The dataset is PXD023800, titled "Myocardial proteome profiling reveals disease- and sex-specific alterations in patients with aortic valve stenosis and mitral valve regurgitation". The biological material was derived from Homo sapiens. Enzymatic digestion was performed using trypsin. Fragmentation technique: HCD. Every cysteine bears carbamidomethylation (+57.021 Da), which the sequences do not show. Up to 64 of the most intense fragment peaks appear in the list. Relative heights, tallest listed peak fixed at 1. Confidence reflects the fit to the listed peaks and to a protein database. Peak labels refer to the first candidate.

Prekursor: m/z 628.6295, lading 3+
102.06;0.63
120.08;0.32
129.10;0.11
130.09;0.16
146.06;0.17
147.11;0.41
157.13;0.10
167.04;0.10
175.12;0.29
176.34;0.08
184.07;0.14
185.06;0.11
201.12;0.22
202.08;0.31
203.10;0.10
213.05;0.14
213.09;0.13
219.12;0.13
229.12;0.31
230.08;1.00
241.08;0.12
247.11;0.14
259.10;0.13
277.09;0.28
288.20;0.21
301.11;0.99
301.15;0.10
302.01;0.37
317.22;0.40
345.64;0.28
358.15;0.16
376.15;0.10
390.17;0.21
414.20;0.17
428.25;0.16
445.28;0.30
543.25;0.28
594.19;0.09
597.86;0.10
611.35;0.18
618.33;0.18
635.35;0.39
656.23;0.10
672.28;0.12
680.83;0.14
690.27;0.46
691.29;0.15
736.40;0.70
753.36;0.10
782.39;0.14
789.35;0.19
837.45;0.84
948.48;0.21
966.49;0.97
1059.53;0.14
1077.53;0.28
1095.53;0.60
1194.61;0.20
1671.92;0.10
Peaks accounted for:
mz,ion
147.11,y1 +K
317.22,y3 +GL
445.28,y4 +Q
635.35,y5 +W(+3.99)
736.40,y6 +T
837.45,y7 +T
966.49,y8 +E
1095.53,y9 +E
1194.61,y10 +V
230.08,b2 +ND
301.11,b3 +A
414.20,b4 +L
543.25,b5 +E
690.27,b6 +M(+15.99)
789.35,b7 +V
129.10,y1-H2O
130.09,y1-NH3
428.25,y4-NH3
618.33,y5-NH3
948.48,y8-H2O
1077.53,y9-H2O
213.05,b2-NH3
672.28,b6-H2O
202.08,a2
201.12,internal VE-CO
203.10,internal TT
219.12,internal M(+15.99)V-CO
229.12,internal VE
247.11,internal M(+15.99)V
277.09,internal EM(+15.99)
358.15,internal EM(+15.99)V-H2O
376.15,internal EM(+15.99)V
390.17,internal LEM(+15.99)
102.06,Imm-E
Assignment: NDALEM(+15.99)VEETTW(+3.99)QGLK, probability 90%
PTMs: oxidation on M6 and oxidation to kynurenine on W12
Formula: C79H126N20O31S
Monoisotopic mass: 1882.8619 Da
Precursor error: +2.6 ppm
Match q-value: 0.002
Source protein: Very long-chain specific acyl-CoA dehydrogenase, mitochondrial (ACADVL, P49748)
Position in protein: 122-137
Measured neutral mass: 1882.867 Da